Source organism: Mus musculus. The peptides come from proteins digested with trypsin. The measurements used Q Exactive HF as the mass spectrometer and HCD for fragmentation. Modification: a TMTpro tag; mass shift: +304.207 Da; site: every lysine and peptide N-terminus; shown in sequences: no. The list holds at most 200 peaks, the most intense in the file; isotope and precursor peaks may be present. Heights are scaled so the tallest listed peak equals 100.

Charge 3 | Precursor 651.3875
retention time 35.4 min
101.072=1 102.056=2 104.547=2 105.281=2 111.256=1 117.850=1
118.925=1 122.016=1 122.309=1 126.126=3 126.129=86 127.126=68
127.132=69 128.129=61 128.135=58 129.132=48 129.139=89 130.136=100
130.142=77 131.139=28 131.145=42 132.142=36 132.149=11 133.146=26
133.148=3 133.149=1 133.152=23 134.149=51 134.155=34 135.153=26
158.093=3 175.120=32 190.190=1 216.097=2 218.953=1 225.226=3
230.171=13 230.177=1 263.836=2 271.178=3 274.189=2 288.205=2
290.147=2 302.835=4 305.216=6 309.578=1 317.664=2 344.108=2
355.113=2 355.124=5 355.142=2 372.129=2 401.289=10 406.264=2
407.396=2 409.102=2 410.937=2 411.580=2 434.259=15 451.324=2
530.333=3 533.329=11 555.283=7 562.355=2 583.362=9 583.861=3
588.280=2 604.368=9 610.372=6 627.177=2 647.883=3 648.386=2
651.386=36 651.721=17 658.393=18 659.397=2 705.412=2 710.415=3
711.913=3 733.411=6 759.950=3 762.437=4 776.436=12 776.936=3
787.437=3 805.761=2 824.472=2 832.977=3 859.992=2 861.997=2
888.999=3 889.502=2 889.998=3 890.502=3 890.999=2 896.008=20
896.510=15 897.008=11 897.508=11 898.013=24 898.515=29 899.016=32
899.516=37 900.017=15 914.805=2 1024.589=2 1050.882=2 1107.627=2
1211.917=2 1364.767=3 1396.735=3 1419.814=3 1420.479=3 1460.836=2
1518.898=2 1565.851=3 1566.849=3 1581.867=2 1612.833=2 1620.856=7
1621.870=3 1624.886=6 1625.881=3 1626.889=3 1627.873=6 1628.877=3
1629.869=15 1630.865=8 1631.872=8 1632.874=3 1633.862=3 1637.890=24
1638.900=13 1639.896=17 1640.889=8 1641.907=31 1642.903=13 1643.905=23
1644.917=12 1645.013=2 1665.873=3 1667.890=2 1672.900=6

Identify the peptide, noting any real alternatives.
EVAEKEQELLR (near certain, 99%)

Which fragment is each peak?
Q immonium at 101.072, E immonium at 102.056, tag reporter at 126.126, tag reporter at 126.129, tag reporter at 127.126, tag reporter at 127.132, tag reporter at 128.129, tag reporter at 128.135, tag reporter at 129.132, tag reporter at 129.139, tag reporter at 130.136, tag reporter at 130.142, tag reporter at 131.139, tag reporter at 131.145, tag reporter at 132.142, tag reporter at 132.149, tag reporter at 133.146, tag reporter at 133.148, tag reporter at 133.149, tag reporter at 133.152, tag reporter at 134.149, tag reporter at 134.155, tag reporter at 135.153, y1-NH3 at 158.093, y1 at 175.120, y2-NH3 at 271.178, y2 at 288.205, intact tag at 305.216, y3 at 401.289, a1 at 406.264, b1 at 434.259, y4 at 530.333, b2 at 533.329, b5 2+ at 583.362, b5 2+ iso1 at 583.861, b3 at 604.368, y7 2+ at 610.372, b6 2+ at 647.883, b6 2+ iso1 at 648.386, prec 3+ at 651.386, prec 3+ iso1 at 651.721, y5 at 658.393, y5 iso1 at 659.397, a4 at 705.412, y9 2+ at 710.415, b7 2+ at 711.913, b4 at 733.411, y10 2+ at 759.950, internal-AEKE at 762.437, b8 2+ at 776.436, b8 2+ iso1 at 776.936, y6 at 787.437, b9-NH3 2+ at 824.472, b9 2+ at 832.977, y9 at 1419.814, y10 at 1518.898

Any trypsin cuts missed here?
No cut occurred after K5, so the count is 1.

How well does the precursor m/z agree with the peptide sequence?
The error is +8.8 ppm relative to the theoretical m/z of 651.3818.

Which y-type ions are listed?
y1, y2, y3, y4, y5, y6, y7, y9 and y10.

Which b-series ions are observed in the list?
b1, b2, b3, b4, b5, b6, b7, b8 and b9.